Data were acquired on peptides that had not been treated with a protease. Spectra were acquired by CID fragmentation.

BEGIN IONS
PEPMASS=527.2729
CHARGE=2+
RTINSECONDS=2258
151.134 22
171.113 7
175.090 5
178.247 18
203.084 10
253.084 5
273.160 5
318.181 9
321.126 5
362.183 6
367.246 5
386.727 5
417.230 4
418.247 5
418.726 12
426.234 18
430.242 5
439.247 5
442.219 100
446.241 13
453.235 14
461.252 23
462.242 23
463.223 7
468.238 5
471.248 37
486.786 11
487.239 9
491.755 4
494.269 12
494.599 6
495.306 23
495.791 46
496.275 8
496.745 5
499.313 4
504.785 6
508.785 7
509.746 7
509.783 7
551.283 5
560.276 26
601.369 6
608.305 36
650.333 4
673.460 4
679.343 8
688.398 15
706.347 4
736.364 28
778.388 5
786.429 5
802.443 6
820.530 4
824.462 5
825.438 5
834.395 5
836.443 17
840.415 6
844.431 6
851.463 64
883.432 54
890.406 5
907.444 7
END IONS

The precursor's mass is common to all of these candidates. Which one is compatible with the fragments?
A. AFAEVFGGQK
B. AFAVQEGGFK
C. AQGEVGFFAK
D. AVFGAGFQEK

The answer is D. Matches among the b and y ions: 3 for A, 2 for B, 2 for C and 12 for D.

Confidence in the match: very strong, 99%
Peak annotations: 171.113 (b2) | 318.181 (b3) | 418.247 (a5) | 442.219 (y8^2+) | 446.241 (b5) | 491.755 (y9^2+) | 551.283 (y4) | 608.305 (y5) | 650.333 (b7) | 679.343 (y6) | 736.364 (y7) | 778.388 (b8) | 883.432 (y8) | 890.406 (b9-NH3)
Apparently also in the isolation window: LPRQPPM(ox)SL, 2+, precursor 527.79. Ions: 367.246 (b3) | 463.223 (y4) | 495.306 (b4) | 560.276 (y5) | 836.443 (b7) | 844.431 (y7)